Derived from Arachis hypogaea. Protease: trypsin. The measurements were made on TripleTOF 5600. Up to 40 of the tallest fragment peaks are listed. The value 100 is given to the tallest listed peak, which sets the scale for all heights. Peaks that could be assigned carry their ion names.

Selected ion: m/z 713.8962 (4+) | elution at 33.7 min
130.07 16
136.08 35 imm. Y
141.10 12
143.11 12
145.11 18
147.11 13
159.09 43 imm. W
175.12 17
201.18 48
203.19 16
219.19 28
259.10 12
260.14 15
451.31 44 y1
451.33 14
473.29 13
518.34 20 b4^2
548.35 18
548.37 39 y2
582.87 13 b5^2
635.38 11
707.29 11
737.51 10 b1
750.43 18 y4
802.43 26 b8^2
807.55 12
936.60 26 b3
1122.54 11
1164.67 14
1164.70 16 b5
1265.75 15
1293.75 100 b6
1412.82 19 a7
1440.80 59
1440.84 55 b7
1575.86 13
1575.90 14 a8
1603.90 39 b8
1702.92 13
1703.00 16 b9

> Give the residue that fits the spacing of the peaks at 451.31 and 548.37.
Difference 97.06, in line with proline (P) (residue mass 97.05).

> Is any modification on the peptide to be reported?
Yes, record an iTRAQ 8-plex tag on the N-terminus, an iTRAQ 8-plex tag on K1 and an iTRAQ 8-plex tag on K16.

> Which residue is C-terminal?
K = lysine.

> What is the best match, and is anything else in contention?
[iTRAQ8plex]-K[iTRAQ8plex]AQVEEFYVITWDSPK[iTRAQ8plex], probability 0.99

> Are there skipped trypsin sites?
Missed after K1; count 1.

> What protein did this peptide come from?
Photosystem I reaction center subunit II, chloroplastic (Ahy_B09g095808, A0A444XGJ6), residues 93 to 108; the same sequence is also encoded elsewhere (other genes: 3).